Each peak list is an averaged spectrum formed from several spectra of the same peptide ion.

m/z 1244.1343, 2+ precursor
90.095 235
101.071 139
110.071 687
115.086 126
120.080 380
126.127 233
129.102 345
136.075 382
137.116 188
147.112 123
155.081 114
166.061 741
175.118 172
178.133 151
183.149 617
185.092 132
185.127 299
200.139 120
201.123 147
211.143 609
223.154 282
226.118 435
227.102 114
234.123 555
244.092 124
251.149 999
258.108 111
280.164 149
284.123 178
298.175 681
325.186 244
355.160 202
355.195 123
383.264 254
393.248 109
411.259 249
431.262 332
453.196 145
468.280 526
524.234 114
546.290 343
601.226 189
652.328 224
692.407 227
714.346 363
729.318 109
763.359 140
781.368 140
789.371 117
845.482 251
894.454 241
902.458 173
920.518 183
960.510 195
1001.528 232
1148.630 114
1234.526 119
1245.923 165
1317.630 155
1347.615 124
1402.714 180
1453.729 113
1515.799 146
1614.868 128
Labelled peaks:
  101.071 imm. Q
  120.080 imm. F
  129.102 y1-H2O
  147.112 y1
  226.118 b2
  325.186 b3
  692.407 y5
  920.518 y7
  1148.630 y9
Assignment: PQVAGSLEEALN[Deamidated]ELDLDREFLK (probable)
Theoretical neutral mass: 2486.2540 Da
Share of listed intensity explained: 13%
Cleavages seen: 6 of 21
From protein: Glutamine synthetase (glnA, P0A9C5)
Residues: 409-430
Order not fixed by the main ion series: P1-Q2, A4-E13, L14-D15, L16-D17, R18-L21

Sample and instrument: Sample organism: Escherichia coli. Fragmentation by HCD.